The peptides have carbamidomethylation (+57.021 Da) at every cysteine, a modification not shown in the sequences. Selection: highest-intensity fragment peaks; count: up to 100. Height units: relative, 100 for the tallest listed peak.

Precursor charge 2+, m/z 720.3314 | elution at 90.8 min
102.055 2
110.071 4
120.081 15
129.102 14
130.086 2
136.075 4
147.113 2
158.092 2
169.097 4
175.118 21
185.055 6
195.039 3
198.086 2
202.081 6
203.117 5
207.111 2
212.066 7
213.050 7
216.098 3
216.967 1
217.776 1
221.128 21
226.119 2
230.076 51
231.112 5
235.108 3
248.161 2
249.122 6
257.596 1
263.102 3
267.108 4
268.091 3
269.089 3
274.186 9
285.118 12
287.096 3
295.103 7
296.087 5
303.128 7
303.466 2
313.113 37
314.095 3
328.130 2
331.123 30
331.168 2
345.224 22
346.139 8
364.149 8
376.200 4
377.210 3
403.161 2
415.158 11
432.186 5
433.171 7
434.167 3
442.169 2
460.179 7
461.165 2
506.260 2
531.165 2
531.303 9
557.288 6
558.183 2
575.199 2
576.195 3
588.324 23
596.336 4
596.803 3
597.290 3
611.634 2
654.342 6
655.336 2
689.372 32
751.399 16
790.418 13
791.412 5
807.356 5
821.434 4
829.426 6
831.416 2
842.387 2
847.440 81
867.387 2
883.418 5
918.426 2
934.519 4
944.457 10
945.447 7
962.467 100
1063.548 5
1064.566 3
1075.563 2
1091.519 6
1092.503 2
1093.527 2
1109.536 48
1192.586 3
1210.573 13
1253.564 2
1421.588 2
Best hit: DNTFDGTTGWAVR [99%]
Mods: none; Elemental formula: C62H90N18O22; Calculated mass: 1438.6477 Da; Share of listed intensity explained: 73%; Cleavages seen: 11 of 12; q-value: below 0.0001; Taxon: Bacillus atrophaeus; Observed mass: 1438.648 Da; Residues whose order the peaks leave open: D1-N2
Identified fragments: 962.467 y(9) | 847.440 y(8) | 230.076 b(2) | 1109.536 y(10) | 313.113 b(3)-H2O | 689.372 y(6) | 331.123 b(3) | 588.324 y(5) | 345.224 y(3) | 221.128 TF-CO internal | 175.118 y(1) | 120.081 Imm-F | 1210.573 y(11) | 790.418 y(7) | 944.457 y(9)-H2O | 274.186 y(2) | 531.303 y(4) | 364.149 TFD internal | 346.139 TFD-H2O internal | 303.128 a(3) | 460.179 b(4)-H2O | 212.066 b(2)-H2O | 213.050 b(2)-NH3 | 945.447 y(9)-NH3 | 249.122 TF internal | 202.081 a(2) | 1091.519 y(10)-H2O | 829.426 y(8)-H2O | 231.112 TF-H2O internal | 314.095 b(3)-NH3 | 263.102 FD internal | 216.098 NT internal | 576.195 b(5)-NH3 | 235.108 FD-CO internal | 1092.503 y(10)-NH3 | 198.086 NT-H2O internal | 158.092 y(1)-NH3 | 461.165 b(4)-NH3

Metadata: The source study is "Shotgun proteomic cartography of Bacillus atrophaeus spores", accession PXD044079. The specimen is from Bacillus atrophaeus ATCC 9372. Conditions of this sample: strain: ATCC 9372; material: spores; extract: SDS-PAGE single band, trypsin digest. enzyme=trypsin. Measured on Q Exactive HF.